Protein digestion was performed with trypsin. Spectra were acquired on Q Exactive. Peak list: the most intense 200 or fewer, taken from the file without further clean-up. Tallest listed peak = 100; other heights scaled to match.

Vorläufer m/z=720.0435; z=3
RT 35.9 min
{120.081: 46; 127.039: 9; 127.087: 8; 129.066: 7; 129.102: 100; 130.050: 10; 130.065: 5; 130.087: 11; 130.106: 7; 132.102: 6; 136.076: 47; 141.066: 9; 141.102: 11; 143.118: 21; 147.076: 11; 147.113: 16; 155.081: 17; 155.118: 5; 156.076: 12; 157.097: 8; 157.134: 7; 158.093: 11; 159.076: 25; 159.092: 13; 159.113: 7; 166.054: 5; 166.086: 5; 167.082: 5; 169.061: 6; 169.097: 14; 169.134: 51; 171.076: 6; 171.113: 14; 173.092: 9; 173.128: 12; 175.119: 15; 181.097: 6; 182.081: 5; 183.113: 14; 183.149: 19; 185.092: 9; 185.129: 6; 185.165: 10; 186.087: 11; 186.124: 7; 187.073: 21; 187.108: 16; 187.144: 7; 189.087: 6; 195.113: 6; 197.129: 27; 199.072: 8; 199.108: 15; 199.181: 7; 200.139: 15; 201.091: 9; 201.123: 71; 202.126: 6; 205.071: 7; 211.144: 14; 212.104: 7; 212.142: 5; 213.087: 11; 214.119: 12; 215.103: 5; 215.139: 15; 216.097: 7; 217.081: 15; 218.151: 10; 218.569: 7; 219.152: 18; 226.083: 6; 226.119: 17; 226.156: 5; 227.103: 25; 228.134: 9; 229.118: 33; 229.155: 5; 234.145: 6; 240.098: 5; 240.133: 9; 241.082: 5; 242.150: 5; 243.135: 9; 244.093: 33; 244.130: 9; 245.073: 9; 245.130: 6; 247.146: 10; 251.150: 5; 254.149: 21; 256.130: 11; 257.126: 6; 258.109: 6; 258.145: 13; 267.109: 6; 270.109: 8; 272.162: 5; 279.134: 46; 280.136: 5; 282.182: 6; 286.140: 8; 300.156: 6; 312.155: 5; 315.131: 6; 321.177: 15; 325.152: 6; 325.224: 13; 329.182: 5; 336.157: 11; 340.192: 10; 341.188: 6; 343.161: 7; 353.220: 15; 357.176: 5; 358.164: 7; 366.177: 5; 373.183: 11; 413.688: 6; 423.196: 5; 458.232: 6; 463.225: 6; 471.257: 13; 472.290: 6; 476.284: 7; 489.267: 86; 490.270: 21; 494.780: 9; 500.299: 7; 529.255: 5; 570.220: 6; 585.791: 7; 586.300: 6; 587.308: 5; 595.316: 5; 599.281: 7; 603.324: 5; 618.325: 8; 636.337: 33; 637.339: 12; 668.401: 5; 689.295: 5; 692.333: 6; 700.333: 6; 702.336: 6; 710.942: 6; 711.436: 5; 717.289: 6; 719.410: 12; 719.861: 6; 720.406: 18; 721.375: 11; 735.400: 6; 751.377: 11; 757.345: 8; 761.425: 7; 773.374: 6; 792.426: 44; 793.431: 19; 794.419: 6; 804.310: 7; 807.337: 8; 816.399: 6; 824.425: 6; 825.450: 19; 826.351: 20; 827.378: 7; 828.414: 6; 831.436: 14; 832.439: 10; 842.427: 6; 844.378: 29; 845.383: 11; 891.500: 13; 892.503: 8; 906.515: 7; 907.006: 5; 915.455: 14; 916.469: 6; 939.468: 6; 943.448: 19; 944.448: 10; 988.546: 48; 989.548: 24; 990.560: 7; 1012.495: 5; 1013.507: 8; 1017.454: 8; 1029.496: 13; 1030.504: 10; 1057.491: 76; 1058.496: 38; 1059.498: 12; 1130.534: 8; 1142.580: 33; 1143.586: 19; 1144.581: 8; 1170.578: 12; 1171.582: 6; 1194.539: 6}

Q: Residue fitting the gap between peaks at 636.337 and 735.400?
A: The gap comes to 99.063. The residue that fits is valine (V), residue mass 99.068.

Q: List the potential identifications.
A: SERPETGSVNIPVGVFPASSK (very strong)

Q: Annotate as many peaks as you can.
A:
147.113 y1
234.145 y2
321.177 y3
489.267 y5
636.337 y6
735.400 y7
792.426 y8
891.500 y9
988.546 y10
494.780 y10++
217.081 b2
373.183 b3
599.281 b5
700.333 b6
757.345 b7
844.378 b8
943.448 b9
1057.491 b10
1170.578 b11
585.791 b11++
129.102 y1-H2O
130.087 y1-NH3
471.257 y5-H2O
618.325 y6-H2O
199.072 b2-H2O
413.688 b8-H2O++
463.225 b9-H2O++
189.087 a2
915.455 a9
1029.496 a10
1142.580 a11
226.119 internal GSV-H2O
244.130 internal GSV
254.149 internal PVG
256.130 internal PAS
343.161 internal PASS
353.220 internal PVGV
120.081 Imm-F
490.270 y5 isotope
637.339 y6 isotope
793.431 y8 isotope
845.383 b8 isotope
892.503 y9 isotope
944.448 b9 isotope
989.548 y10 isotope
990.560 y10 2nd isotope
1030.504 a10 isotope
1058.496 b10 isotope
1059.498 b10 2nd isotope
1143.586 a11 isotope
1144.581 a11 2nd isotope
1171.582 b11 isotope